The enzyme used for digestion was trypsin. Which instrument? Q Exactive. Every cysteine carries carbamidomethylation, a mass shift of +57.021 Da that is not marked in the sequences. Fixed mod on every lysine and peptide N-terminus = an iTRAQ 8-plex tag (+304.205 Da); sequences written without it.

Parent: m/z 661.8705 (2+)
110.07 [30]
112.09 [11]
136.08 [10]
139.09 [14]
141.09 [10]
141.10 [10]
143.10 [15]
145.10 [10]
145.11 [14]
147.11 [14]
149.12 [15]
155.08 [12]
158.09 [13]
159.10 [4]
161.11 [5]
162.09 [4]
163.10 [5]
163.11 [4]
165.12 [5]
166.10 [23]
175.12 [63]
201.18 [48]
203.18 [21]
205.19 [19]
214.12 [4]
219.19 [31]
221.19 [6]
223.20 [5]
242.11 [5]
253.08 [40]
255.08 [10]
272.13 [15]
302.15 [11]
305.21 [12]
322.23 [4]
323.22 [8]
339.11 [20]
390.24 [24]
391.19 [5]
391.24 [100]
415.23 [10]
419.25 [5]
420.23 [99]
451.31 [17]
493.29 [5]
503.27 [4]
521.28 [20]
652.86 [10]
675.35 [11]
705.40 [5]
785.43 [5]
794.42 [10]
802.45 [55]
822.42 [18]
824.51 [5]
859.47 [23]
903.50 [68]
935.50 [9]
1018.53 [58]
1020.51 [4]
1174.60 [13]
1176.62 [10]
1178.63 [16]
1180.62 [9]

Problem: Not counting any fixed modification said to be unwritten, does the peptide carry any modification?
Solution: No.

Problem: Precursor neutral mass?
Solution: Mass (neutral) 1321.726 Da, computed as (m/z − 1.00728) × 2.

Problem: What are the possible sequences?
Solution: DTPGFIVNR (prob. 0.99)

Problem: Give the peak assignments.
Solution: 112.09 -> imm. R-NH3 | 158.09 -> y1-NH3 | 175.12 -> y1 | 272.13 -> y2-NH3 | 302.15 -> internal PGF | 305.21 -> tag ion | 415.23 -> internal PGFI | 420.23 -> b1 | 493.29 -> a2 | 503.27 -> b2-H2O | 521.28 -> b2 | 652.86 -> p-H2O++ | 675.35 -> b4 | 705.40 -> y6 | 785.43 -> y7-NH3 | 802.45 -> y7 | 822.42 -> b5 | 903.50 -> y8 | 935.50 -> b6